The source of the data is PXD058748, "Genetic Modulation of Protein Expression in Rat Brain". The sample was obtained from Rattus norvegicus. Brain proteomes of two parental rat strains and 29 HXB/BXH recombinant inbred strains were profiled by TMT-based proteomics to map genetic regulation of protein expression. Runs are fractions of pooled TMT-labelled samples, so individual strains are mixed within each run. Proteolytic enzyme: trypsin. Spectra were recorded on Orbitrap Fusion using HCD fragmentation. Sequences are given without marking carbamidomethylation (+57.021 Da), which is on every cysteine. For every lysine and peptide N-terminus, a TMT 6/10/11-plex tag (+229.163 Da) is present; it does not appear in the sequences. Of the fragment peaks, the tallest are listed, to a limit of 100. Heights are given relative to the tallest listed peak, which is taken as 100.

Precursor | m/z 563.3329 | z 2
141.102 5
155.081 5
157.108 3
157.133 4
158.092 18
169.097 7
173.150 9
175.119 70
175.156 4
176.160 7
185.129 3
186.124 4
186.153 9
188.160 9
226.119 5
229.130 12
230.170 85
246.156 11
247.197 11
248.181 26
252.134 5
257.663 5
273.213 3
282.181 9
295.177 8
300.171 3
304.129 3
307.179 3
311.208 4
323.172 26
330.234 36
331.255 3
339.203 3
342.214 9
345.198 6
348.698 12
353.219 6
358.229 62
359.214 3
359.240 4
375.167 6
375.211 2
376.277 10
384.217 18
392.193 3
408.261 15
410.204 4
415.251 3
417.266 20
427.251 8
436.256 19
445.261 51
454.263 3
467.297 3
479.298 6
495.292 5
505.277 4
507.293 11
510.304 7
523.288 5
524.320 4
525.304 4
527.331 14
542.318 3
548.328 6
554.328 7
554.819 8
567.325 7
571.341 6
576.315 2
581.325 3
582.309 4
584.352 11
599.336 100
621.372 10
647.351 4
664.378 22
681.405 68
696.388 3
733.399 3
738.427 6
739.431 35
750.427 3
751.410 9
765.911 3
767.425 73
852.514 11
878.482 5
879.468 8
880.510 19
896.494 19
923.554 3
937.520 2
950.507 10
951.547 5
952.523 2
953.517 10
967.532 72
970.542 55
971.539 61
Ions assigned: 141.10 -> int PA-CO, 155.08 -> int PG, 157.11 -> y1-H2O, 157.13 -> int AL-CO, 158.09 -> y1-NH3, 169.10 -> int PA, 175.12 -> y1, 185.13 -> int AL, 226.12 -> int GPA, 229.13 -> y2-NH3, 230.17 -> whole tag, 246.16 -> y2, 252.13 -> int PGP, 282.18 -> int PAL, 323.17 -> int PGPA, 330.23 -> a1, 339.20 -> int GPAL, 342.21 -> y3-NH3, 353.22 -> int PALA, 358.23 -> b1, 359.24 -> y3, 417.27 -> a2, 427.25 -> b2-H2O, 436.26 -> int PGPAL, 445.26 -> b2, 507.29 -> int PGPALA, 510.30 -> y5-NH3, 527.33 -> y5, 542.32 -> b3, 554.33 -> precursor-H2O++, 554.82 -> precursor-NH3++, 567.33 -> y6-NH3, 571.34 -> a4, 581.33 -> b4-H2O, 582.31 -> b4-NH3, 584.35 -> y6, 599.34 -> b4, 664.38 -> y7-NH3, 681.41 -> y7, 696.39 -> b5, 739.43 -> a6, 750.43 -> y8-H2O, 751.41 -> y8-NH3, 767.43 -> b6, 852.51 -> a7, 880.51 -> b7, 923.55 -> a8, 951.55 -> b8
First choice: QSPGPALAR
Probability correct: 0.99
Elemental formula: C46[13C]4H85N14[15N]O14; Monoisotopic mass: 1124.6505 Da; Precursor mass error: +0.7 ppm; Explained intensity: 64%; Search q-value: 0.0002; Source protein: Forkhead box protein K1 (Foxk1, D3ZU55); Location: 86-94; Neutral mass: 1124.651 Da; Residues the ladder does not order: none